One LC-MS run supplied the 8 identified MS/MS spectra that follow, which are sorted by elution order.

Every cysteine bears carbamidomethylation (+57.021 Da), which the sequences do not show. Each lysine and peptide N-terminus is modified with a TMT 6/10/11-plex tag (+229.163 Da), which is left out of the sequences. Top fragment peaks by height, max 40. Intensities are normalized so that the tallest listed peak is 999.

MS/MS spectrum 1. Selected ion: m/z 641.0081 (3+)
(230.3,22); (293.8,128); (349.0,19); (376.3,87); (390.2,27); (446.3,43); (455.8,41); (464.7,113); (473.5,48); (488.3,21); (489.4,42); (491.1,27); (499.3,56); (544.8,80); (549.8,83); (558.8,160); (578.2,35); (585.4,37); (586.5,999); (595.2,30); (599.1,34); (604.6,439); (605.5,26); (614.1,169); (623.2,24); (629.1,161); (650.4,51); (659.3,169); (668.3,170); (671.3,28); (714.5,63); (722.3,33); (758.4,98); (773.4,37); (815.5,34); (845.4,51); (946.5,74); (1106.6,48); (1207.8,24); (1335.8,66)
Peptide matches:
1. DTPAGSSTCTQPLK, firm, 99%
Assignments: 293.8 [y3++]; 376.3 [y1]; 446.3 [b2]; 464.7 [b8-H2O++]; 488.3 [y6++]; 489.4 [y2]; 544.8 [b9-H2O++]; 586.5 [y3]; 595.2 [b10-H2O++]; 604.6 [b10++]; 659.3 [b11-H2O++]; 668.3 [b11++]; 671.3 [b5]; 714.5 [y4]; 758.4 [b6]; 773.4 [b13++]; 815.5 [y5]; 845.4 [b7]; 946.5 [b8]; 1106.6 [b9]; 1335.8 [b11]

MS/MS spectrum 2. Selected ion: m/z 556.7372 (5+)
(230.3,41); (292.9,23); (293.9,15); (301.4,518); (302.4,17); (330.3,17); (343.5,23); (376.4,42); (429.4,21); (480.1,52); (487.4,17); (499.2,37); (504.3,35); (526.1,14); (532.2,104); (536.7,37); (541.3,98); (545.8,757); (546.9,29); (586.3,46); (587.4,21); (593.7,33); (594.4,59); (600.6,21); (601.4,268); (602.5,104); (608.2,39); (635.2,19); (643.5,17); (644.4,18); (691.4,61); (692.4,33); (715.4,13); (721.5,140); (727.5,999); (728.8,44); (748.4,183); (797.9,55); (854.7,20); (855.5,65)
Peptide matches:
1. LVSDGTDTHLILVDLKPQK, firm, 99%
Assignments: 301.4 [y3++]; 343.5 [b1]; 376.4 [y1]; 480.1 [y4++]; 504.3 [y2]; 601.4 [y3]; 602.5 [y3 M+1]; 644.4 [b4]; 691.4 [b11++]; 721.5 [b16-H2O+++ or b16-NH3+++]; 727.5 [b16+++]; 748.4 [b12++ or y9-NH3++]

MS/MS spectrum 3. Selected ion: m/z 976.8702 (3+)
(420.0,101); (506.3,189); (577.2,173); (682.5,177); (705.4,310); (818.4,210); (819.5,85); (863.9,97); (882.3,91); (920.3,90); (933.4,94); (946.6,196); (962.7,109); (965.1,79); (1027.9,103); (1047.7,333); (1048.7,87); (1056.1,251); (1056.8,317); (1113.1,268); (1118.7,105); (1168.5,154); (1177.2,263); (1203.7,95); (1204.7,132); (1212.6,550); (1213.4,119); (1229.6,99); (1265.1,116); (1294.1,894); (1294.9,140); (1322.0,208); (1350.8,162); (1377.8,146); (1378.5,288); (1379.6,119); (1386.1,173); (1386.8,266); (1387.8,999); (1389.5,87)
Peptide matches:
1. LYAQLGSQLSQCSQAPERPLALLR, firm, 99%
Assignments: 420.0 [y7++]; 506.3 [b2]; 577.2 [b3]; 682.5 [y6]; 705.4 [b4]; 818.4 [b5]; 819.5 [b5 M+1]; 863.9 [y15++]; 920.3 [y16++]; 933.4 [b15++]; 962.7 [b7]; 1027.9 [y18++]; 1056.1 [y19++]; 1113.1 [y20++]; 1118.7 [y10-NH3]; 1203.7 [b9]; 1212.6 [y22++]; 1229.6 [b20++]; 1265.1 [b21++]; 1294.1 [y23++]; 1350.8 [y12]; 1377.8 [b23++]

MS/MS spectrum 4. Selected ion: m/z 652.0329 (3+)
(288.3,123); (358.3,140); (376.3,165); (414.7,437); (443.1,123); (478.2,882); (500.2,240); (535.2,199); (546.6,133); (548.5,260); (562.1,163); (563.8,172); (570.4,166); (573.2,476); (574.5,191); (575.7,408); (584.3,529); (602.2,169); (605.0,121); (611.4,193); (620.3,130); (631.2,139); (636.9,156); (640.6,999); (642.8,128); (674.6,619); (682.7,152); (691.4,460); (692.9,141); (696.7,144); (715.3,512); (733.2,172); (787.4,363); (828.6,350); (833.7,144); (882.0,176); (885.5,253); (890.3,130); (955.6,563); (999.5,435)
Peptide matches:
1. GGEELLGNPALTGDIIR, firm, 99%
Assignments: 288.3 [y2]; 478.2 [y9++]; 500.2 [b8++]; 535.2 [y10++]; 563.8 [y11++]; 573.2 [y5]; 584.3 [b10++]; 602.2 [b4]; 611.4 [y12-H2O++]; 620.3 [y12++]; 674.6 [y6]; 682.7 [b12-H2O++]; 691.4 [b12++]; 715.3 [b5]; 787.4 [y7]; 828.6 [b6]; 885.5 [b7]; 955.6 [y9]; 999.5 [b8]

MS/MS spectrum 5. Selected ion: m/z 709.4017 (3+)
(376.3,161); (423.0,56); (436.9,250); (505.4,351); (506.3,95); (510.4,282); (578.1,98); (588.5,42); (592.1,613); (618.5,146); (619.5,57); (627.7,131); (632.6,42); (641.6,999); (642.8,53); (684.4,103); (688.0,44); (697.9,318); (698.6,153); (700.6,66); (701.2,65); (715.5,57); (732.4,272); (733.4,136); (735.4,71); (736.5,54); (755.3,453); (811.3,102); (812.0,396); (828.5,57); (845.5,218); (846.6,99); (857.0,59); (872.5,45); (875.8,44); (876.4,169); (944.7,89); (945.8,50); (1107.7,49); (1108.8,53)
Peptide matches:
1. GMLGFHFYVLNLEK, firm, 99%
Assignments: 376.3 [y1]; 436.9 [b6++]; 505.4 [y2]; 506.3 [y2 M+1]; 510.4 [b7++]; 588.5 [b4]; 592.1 [b8++]; 618.5 [y3]; 619.5 [y3 M+1]; 627.7 [y8++]; 641.6 [b9++]; 697.9 [b10++]; 715.5 [y4-NH3]; 732.4 [y4]; 733.4 [y4 M+1]; 735.4 [b5]; 755.3 [b11++]; 811.3 [b12++]; 828.5 [y5-NH3]; 845.5 [y5]; 846.6 [y5 M+1]; 872.5 [b6]; 876.4 [b13++]; 944.7 [y6]; 945.8 [y6 M+1]; 1107.7 [y7]

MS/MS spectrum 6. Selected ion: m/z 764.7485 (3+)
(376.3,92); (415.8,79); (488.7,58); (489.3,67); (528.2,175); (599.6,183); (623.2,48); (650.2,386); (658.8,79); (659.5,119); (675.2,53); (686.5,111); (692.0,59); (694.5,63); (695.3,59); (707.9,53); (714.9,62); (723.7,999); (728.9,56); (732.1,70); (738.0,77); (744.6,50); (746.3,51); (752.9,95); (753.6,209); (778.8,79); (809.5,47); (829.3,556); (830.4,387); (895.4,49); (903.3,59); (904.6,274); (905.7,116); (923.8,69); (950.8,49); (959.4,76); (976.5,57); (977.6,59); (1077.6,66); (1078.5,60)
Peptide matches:
1. ELFATLPTLTFPGM[Oxidation]PQAGR, good, 90%
Assignments: 488.7 [y9++]; 528.2 [y5]; 599.6 [b9-H2O++]; 650.2 [b10-H2O++]; 658.8 [b10++]; 675.2 [y6]; 723.7 [b11-H2O++]; 809.5 [b13++]; 829.3 [y8]; 904.6 [b6]; 905.7 [b6 M+1]; 976.5 [y9]; 1077.6 [y10]

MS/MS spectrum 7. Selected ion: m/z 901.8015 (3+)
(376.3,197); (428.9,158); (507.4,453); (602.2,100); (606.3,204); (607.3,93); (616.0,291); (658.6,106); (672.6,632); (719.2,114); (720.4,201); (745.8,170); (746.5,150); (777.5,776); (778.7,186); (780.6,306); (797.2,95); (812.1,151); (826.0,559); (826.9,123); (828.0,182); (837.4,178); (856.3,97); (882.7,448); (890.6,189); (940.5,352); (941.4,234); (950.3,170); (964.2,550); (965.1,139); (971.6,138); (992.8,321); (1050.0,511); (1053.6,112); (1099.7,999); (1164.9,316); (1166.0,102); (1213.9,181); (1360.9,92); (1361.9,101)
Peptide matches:
1. LTCDHIFNLFCLYGNVMK, firm, 99%
Assignments: 376.3 [y1]; 428.9 [b5++]; 507.4 [y2]; 606.3 [y3]; 607.3 [y3 M+1]; 616.0 [b8++]; 672.6 [b9++]; 719.2 [b4]; 720.4 [y4]; 745.8 [b10++]; 777.5 [y5]; 778.7 [y5 M+1]; 826.0 [b11++]; 856.3 [b5]; 882.7 [b12++]; 940.5 [y6]; 941.4 [y6 M+1]; 964.2 [b13++]; 992.8 [b14++]; 1053.6 [y7]; 1164.9 [b17++]; 1213.9 [y8]; 1360.9 [y9]

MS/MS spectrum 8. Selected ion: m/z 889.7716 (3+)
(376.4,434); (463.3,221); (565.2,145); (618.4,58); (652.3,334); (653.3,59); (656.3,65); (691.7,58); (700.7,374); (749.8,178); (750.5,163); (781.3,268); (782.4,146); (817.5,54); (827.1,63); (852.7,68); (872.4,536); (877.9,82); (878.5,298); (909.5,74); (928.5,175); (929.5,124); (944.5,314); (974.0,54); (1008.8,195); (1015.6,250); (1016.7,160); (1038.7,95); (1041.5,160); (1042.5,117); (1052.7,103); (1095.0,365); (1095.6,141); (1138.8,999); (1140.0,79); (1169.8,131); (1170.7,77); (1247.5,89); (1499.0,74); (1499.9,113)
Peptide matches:
1. LFQYFSPSEAVQFIESCETR, good, 90%
Assignments: 565.2 [y4]; 618.4 [b3]; 652.3 [y5]; 653.3 [y5 M+1]; 700.7 [b10++]; 749.8 [b11++]; 781.3 [y6]; 782.4 [y6 M+1]; 827.1 [y14++]; 878.5 [b13-H2O++]; 928.5 [b5]; 929.5 [b5 M+1]; 1008.8 [b15++]; 1015.6 [b6]; 1016.7 [b6 M+1]; 1041.5 [y8]; 1042.5 [y8 M+1]; 1095.6 [b7-NH3]; 1247.5 [b19++]; 1499.0 [b11]

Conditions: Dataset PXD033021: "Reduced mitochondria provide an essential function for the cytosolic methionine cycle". This one is from Paratrimastix pyriformis. Sample conditions: material: cells; tmt channels: differential centrifugation subcellular fractions (LOPIT). enzyme=trypsin. Recorded with CID fragmentation (instrument: Orbitrap Fusion). MS2 resolution: low (0.5 m/z tolerance).